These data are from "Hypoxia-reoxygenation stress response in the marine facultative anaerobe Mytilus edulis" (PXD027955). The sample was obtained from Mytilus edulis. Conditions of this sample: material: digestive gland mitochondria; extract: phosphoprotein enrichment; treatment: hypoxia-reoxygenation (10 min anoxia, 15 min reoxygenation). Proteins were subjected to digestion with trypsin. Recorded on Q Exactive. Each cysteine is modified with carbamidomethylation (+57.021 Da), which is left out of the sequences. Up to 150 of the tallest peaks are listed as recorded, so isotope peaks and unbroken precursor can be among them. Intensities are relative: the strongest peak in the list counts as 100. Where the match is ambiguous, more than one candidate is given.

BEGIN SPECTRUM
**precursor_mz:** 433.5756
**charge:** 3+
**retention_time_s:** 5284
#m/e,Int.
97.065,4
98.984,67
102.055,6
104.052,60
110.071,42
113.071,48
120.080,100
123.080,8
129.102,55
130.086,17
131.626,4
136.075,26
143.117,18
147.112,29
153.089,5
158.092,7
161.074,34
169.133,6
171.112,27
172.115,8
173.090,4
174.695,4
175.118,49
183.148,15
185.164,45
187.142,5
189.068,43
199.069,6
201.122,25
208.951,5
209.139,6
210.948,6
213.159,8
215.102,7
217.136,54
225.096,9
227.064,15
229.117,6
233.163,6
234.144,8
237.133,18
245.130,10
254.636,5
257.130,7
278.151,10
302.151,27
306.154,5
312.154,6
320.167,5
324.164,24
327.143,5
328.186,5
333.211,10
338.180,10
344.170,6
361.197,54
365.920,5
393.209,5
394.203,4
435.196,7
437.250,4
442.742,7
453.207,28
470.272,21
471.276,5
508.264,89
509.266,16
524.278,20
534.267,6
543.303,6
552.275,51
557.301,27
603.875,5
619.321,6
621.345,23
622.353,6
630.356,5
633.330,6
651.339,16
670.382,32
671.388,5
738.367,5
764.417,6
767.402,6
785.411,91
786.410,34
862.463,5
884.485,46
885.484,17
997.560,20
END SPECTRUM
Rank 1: IGMLVDLSHVSK
Assignment confidence: confident
Modifications: none; Formula: C57H99N15O17S; Error: -1.1 ppm; Bond coverage: 10 of 11; From protein: Dipeptidase (MEDL_5923, A0A8S3Q5G6); Location: 275-286
Fragment ions: 785.411 is y7 | 104.052 is imm M | 129.102 is y1-18 | 884.485 is y8 | 110.071 is imm H | 786.410 is y7 iso1 | 670.382 is y6 | 147.112 is y1 | 453.207 is DLSH internal | 302.151 is b3 | 171.112 is b2 | 557.301 is y5 | 324.164 is SHV internal | 470.272 is y4 | 997.560 is y9 | 524.278 is b10-18^2 | 143.117 is a2 | 130.086 is y1-17 | 885.484 is y8 iso1 | 338.180 is LSH internal | 333.211 is y3 | 234.144 is y2 | 172.115 is b2 iso1 | 442.742 is y8^2 | 767.402 is y7-18 | 671.388 is y6 iso1 | 471.276 is y4 iso1 | 306.154 is SHV-18 internal | 328.186 is LVD internal | 393.209 is y7^2 | 320.167 is LSH-18 internal | 437.250 is LSHV internal